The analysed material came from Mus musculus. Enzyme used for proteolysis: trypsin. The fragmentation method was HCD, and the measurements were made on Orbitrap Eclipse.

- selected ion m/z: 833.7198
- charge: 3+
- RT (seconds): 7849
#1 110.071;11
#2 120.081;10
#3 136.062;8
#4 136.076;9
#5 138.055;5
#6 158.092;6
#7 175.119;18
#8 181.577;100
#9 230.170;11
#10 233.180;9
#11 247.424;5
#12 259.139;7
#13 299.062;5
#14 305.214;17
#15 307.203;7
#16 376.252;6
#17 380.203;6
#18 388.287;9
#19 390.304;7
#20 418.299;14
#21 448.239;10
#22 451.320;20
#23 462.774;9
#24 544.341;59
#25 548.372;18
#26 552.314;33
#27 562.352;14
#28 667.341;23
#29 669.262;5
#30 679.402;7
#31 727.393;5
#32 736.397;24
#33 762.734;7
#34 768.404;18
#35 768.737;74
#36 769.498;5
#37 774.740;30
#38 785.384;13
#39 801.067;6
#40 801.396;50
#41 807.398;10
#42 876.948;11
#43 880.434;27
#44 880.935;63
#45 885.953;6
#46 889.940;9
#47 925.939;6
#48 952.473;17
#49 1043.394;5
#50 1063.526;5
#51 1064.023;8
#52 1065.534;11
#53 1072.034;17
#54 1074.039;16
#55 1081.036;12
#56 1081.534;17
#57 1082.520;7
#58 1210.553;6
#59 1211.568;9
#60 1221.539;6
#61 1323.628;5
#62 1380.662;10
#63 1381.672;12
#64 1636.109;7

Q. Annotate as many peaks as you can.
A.
y1 +R	175.119
y4 +YLT	552.314
y5 +D	667.341
y8 +GLD	952.473
y10 +EE	1210.553
y12 +GL	1380.662
b1 +(tmtpro)-L	418.299
b5 2+	448.239
y1-NH3	158.092
y2-NH3	259.139
y16-H3PO4 2+	880.434
b3-H3PO4	544.341
a1	390.304
precursor-H3PO4 3+	801.067
imm(Y)	136.076
whole tag	305.214
y12 isotope	1381.672

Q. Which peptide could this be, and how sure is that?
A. {"(tmtpro)-LGS(ph)PRGS(ph)GLEEGLDDYLTR": 0.99}